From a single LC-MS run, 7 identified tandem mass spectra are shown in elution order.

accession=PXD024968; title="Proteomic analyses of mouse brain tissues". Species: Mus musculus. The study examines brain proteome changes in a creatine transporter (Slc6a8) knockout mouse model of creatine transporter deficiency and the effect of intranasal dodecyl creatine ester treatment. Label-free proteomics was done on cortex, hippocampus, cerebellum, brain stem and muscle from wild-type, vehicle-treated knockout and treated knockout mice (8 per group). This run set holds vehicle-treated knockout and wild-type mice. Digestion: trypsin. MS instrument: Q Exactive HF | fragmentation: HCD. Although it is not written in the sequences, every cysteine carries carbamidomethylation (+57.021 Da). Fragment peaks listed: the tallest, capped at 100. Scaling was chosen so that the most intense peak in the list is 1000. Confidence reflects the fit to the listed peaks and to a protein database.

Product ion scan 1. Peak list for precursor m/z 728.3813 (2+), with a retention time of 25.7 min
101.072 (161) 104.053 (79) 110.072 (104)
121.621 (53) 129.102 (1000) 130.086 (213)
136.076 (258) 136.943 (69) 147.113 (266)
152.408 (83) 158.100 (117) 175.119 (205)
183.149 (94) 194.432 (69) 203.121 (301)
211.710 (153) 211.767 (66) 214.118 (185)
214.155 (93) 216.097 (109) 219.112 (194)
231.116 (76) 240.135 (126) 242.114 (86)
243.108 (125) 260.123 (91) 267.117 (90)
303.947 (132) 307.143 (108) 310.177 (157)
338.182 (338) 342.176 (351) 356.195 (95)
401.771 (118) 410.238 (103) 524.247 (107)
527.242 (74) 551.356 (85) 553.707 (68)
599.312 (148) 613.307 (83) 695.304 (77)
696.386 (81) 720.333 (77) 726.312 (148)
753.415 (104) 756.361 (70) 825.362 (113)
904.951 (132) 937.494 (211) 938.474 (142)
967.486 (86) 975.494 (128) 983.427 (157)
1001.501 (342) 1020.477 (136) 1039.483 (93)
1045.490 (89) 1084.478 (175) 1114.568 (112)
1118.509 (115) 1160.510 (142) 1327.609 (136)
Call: VNQITM(ox)SDKLYK [firm]
Fragment annotation: 101.072 = imm(Q); 104.053 = imm(M); 129.102 = y1-H2O+; 130.086 = y1-NH3+; 136.076 = imm(Y); 147.113 = y1+; 214.118 = b2+; 310.177 = y2+; 342.176 = b3+; 356.195 = internal NQI; 551.356 = y4+; 613.307 = y10-NH3++; 753.415 = y6+; 937.494 = y8-CH4SO+; 1001.501 = y8+; 1114.568 = y9+

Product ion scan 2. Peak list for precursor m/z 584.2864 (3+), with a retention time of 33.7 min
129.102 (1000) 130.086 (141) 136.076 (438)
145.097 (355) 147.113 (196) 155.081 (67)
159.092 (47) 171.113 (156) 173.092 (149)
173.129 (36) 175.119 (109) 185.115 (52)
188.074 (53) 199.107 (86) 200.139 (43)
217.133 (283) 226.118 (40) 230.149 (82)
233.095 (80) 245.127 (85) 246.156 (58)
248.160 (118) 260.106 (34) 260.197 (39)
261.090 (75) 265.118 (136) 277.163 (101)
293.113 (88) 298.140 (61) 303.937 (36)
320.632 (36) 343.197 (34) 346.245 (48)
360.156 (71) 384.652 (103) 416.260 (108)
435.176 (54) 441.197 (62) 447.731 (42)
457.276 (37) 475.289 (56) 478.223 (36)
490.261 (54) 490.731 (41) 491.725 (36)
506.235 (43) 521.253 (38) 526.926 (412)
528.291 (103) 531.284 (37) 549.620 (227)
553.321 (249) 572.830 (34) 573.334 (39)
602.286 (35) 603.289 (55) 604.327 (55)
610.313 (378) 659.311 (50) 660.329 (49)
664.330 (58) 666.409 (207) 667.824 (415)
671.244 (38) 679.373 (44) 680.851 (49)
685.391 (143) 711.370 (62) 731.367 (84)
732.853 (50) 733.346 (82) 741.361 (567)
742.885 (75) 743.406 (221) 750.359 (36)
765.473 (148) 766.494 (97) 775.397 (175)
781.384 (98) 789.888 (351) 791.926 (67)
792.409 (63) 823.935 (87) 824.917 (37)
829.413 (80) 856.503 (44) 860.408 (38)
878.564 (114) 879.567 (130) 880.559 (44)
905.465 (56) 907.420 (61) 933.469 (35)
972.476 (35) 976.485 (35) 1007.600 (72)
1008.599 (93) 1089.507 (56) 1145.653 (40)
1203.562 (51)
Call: TAPFDSRFPNQNQTK [firm]
Fragment annotation: 129.102 = y1-H2O+; 130.086 = y1-NH3+; 145.097 = a2+; 147.113 = y1+; 155.081 = b2-H2O+; 173.092 = b2+; 230.149 = y2-H2O+; 248.160 = y2+; 360.156 = internal PFD; 490.261 = y4+; 506.235 = internal FDSR; 526.926 = y13+++; 603.289 = internal PFDSR; 610.313 = y10++; 659.311 = y11-NH3++; 667.824 = y11++; 732.853 = y12-NH3++; 741.361 = y12++; 750.359 = internal PFDSRF; 789.888 = y13++; 829.413 = y7+; 976.485 = y8+
Likely co-fragmented peptide: TPGAM(ox)EHELVLHQLR [z=3] - 175.119 = y1+; 199.107 = b2+; 416.260 = y3+; 553.321 = y4+; 666.409 = y5+; 765.473 = y6+; 1007.600 = y8+

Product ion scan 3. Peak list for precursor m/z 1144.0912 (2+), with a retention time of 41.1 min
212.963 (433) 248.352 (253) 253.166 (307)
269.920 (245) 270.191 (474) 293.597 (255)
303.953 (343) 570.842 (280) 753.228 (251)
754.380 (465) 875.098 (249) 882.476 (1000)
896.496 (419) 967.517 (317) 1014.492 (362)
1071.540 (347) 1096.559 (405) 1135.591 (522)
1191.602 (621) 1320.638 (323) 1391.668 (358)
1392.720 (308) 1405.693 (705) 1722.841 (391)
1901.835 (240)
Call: LRPGSGGEKPPDEAPFTYQLK [good]
Fragment annotation: 253.166 = b2-NH3+; 270.191 = b2+; 754.380 = b8+; 882.476 = b9+; 967.517 = y8+; 1014.492 = b19++; 1096.559 = y9+; 1191.602 = b12+; 1320.638 = b13+; 1391.668 = b14+; 1405.693 = y12+

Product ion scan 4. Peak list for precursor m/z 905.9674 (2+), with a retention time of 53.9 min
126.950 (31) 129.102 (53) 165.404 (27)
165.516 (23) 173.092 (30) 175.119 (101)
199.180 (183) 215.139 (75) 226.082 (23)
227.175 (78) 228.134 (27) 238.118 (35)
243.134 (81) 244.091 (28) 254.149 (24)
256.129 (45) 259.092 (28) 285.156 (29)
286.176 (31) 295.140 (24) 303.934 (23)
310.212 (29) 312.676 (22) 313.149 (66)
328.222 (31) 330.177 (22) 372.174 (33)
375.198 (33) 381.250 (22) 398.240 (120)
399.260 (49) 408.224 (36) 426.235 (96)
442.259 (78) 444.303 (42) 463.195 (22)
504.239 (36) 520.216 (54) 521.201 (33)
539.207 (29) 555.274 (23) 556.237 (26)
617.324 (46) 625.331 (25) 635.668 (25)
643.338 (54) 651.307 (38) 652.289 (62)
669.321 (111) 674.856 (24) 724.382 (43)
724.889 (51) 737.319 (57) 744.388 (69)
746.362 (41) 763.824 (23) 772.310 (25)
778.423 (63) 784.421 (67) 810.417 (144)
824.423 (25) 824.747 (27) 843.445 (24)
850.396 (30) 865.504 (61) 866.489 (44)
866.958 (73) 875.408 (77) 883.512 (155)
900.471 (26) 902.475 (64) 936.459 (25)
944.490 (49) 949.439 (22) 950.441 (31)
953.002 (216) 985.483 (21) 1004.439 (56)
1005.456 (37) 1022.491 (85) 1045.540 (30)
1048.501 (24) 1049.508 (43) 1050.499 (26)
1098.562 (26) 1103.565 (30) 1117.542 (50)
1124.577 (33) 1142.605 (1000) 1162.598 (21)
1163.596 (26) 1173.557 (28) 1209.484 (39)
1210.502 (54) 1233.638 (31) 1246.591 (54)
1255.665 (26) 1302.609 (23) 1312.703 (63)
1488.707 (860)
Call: ENPGTGIPTTVTPEIER [firm]
Fragment annotation: 175.119 = y1+; 226.082 = b2-H2O+; 238.118 = internal PGT-H2O; 244.091 = b2+; 256.129 = internal PGT; 313.149 = a3+; 372.174 = internal EIE; 426.235 = internal PGTGI; 539.207 = b6-NH3+; 556.237 = b6+; 625.331 = y5-H2O+; 643.338 = y5+; 651.307 = b7-H2O+; 652.289 = b7-NH3+; 669.321 = b7+; 744.388 = y6+; 784.421 = y15++; 843.445 = y7+; 850.396 = b9-NH3+; 944.490 = y8+; 950.441 = b10-H2O+; 1045.540 = y9+; 1049.508 = b11-H2O+; 1050.499 = b11-NH3+; 1124.577 = y10-H2O+; 1142.605 = y10+; 1255.665 = y11+; 1312.703 = y12+

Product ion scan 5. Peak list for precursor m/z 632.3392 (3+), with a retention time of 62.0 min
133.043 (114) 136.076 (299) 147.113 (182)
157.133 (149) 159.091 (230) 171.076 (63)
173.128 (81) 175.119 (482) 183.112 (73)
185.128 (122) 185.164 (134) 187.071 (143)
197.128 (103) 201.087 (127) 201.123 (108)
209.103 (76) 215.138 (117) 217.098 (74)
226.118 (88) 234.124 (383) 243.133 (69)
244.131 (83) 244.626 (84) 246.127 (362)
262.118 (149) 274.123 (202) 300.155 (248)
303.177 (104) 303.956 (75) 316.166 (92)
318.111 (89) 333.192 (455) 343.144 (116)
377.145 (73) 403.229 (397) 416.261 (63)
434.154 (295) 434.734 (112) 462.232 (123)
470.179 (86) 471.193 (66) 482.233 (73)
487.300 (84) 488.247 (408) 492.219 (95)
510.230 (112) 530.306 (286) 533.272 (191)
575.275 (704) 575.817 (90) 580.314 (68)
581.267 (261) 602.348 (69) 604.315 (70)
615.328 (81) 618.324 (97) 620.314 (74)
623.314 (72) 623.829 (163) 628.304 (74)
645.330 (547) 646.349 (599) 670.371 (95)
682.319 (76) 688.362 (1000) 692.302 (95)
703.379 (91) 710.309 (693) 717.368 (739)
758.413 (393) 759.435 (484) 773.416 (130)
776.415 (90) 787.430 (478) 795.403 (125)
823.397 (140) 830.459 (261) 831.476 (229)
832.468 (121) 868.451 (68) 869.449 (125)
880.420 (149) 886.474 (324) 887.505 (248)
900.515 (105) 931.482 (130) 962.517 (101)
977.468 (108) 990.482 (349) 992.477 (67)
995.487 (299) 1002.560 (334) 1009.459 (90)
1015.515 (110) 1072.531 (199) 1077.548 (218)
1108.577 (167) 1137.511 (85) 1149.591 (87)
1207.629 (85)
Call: MKTISAYAELVISPSER [good]
Fragment annotation: 136.076 = imm(Y); 175.119 = y1+; 244.626 = y4++; 333.192 = a3+; 488.247 = y4+; 575.275 = y5+; 604.315 = b11++; 688.362 = y6+; 787.430 = y7+; 795.403 = b7+; 900.515 = y8+; 977.468 = b9-H2O+; 995.487 = b9+; 1108.577 = b10+; 1207.629 = b11+
Likely co-fragmented peptide: HADSVAELGEQIDNLQR [z=3] - 209.103 = b2+; 303.177 = y2+; 416.261 = y3+; 510.230 = b5+; 530.306 = y4+; 581.267 = b6+; 645.330 = y5+; 710.309 = b7+; 758.413 = y6+; 823.397 = b8+; 880.420 = b9+; 886.474 = y7+; 1009.459 = b10+; 1015.515 = y8+; 1072.531 = y9+; 1137.511 = b11+

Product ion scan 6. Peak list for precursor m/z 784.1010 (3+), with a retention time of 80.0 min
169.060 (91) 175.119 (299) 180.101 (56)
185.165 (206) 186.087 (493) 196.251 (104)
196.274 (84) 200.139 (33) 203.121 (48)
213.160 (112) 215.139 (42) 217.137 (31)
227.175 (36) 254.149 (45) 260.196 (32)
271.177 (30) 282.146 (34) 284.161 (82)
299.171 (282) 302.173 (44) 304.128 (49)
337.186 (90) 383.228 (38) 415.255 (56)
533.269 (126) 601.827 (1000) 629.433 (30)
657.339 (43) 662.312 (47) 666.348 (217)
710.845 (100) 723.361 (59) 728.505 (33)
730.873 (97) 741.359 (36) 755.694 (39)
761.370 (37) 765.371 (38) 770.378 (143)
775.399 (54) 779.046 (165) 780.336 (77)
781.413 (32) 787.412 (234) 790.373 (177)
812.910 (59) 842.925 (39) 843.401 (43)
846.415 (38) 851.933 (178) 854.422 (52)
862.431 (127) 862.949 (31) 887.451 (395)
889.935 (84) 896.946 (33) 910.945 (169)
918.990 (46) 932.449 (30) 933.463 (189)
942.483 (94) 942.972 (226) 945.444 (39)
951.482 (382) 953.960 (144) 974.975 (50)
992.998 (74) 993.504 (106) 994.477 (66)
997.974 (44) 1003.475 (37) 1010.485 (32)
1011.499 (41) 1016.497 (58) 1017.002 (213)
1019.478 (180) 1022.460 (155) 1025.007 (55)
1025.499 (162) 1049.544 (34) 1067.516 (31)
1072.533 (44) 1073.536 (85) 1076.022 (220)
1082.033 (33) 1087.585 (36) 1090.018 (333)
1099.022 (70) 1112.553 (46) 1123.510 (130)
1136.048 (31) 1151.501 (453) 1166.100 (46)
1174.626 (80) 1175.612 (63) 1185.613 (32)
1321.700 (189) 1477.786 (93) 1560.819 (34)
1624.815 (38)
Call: LVSTLLVM(ox)GVFSDEDVKQILK [good]
Fragment annotation: 185.165 = a2+; 213.160 = b2+; 260.196 = y2+; 383.228 = b4-H2O+; 629.433 = y5+; 728.505 = y6+; 730.873 = y13-NH3++; 812.910 = y14++; 918.990 = y16++; 1087.585 = y9+; 1174.626 = y10+; 1321.700 = y11+; 1477.786 = y13+; 1560.819 = y14-CH4SO+; 1624.815 = y14+
Likely co-fragmented peptide: ANLM(ox)QAEIEELRASLEQTER [z=3] - 175.119 = y1+; 186.087 = b2+; 299.171 = b3+; 533.269 = y4+; 662.312 = y5+; 933.463 = y8+

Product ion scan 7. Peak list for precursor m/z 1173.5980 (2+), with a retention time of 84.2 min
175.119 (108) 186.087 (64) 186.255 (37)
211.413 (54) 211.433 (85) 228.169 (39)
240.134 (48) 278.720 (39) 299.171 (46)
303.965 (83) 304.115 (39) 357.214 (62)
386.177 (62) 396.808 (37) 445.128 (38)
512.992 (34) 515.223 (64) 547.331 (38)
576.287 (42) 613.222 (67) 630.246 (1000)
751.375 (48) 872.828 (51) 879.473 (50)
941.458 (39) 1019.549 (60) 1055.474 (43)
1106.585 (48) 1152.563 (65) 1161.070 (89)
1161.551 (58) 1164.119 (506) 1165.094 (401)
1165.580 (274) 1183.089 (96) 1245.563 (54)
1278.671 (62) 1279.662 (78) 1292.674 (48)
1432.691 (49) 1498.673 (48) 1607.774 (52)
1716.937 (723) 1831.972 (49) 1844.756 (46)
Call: NRDEDPTLLWQVFGSATGLAR [good]
Fragment annotation: 175.119 = y1+; 386.177 = b3+; 515.223 = b4+; 613.222 = b5-NH3+; 630.246 = b5+; 879.473 = y9+; 1106.585 = y11+; 1165.094 = precursor-NH3++; 1292.674 = y12+; 1716.937 = y16+; 1831.972 = y17+